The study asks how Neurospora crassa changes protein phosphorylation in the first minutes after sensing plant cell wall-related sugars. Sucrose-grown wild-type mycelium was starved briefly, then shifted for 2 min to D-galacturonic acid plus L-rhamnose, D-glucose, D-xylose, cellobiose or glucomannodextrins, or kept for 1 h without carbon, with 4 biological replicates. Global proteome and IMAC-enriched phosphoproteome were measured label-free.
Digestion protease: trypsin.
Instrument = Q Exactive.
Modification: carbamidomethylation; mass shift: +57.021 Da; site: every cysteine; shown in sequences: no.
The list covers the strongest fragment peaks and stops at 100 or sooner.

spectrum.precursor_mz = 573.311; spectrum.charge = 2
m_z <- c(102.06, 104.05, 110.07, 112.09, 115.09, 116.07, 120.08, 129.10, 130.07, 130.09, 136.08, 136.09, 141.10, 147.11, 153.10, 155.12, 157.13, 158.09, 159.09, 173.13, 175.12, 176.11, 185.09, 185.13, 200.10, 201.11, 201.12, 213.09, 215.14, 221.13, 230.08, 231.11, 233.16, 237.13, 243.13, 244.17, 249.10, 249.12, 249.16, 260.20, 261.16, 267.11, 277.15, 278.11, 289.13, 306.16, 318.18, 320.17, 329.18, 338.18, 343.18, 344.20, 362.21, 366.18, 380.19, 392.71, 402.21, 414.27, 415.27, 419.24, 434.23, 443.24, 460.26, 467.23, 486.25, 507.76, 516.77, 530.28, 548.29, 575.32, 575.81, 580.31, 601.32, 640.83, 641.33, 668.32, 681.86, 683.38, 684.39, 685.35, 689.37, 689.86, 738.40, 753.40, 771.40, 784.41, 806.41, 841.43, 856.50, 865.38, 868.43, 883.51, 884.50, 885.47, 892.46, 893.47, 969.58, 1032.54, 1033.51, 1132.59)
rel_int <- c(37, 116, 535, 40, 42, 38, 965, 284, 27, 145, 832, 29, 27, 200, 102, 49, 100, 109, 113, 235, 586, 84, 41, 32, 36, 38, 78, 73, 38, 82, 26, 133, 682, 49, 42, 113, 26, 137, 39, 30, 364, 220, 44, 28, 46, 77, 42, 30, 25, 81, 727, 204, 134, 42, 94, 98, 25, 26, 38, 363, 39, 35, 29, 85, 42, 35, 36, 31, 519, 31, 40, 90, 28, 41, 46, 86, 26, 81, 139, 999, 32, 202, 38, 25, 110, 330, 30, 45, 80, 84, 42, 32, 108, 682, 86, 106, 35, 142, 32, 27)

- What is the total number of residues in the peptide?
  Number of residues: 9.

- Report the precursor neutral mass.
  By the relation M = (m/z − 1.00728) × 2, M is 1144.607 Da.

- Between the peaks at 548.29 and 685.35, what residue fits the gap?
  Taking the difference yields 137.06, in agreement with histidine (H), residue mass 137.06.

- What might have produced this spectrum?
  LFTVHELMR
Est. probability: 0.99
Lower-ranked matches: none close

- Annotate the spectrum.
  102.06: Imm-E, 104.05: Imm-M, 110.07: Imm-H, 112.09: Imm-R-NH3, 120.08: Imm-F, 158.09: y_1-NH3, 173.13: int. TV-CO, 175.12: y_1, 201.12: int. TV, 215.14: int. EL-CO, 221.13: int. FT-CO, 231.11: int. FT-H2O, 233.16: a_2, 237.13: int. VH, 243.13: int. EL, 249.10: int. HE-H2O, 249.12: int. FT, 261.16: b_2, 267.11: int. HE, 289.13: y_2-NH3, 306.16: y_2, 320.17: int. TVH-H2O, 338.18: int. TVH, 343.18: y_5++, 344.20: b_3-H2O, 362.21: b_3, 366.18: int. VHE, 380.19: int. HEL, 392.71: y_6++, 402.21: y_3-NH3, 419.24: y_3, 434.23: y_7-H2O++, 443.24: y_7++, 467.23: int. TVHE, 507.76: y_8-H2O++, 516.77: y_8++, 530.28: y_4-H2O, 548.29: y_4, 668.32: y_5-NH3, 685.35: y_5, 784.41: y_6, 868.43: y_7-NH3, 885.47: y_7

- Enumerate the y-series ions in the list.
  y1, y2, y3, y4, y5, y6, y7 and y8.

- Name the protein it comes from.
  26S proteasome non-ATPase regulatory subunit 12 (rpn-5, Q7SH78), residues 330 to 338.

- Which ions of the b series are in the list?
  b2 and b3.

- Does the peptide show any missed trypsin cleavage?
  Count: 0.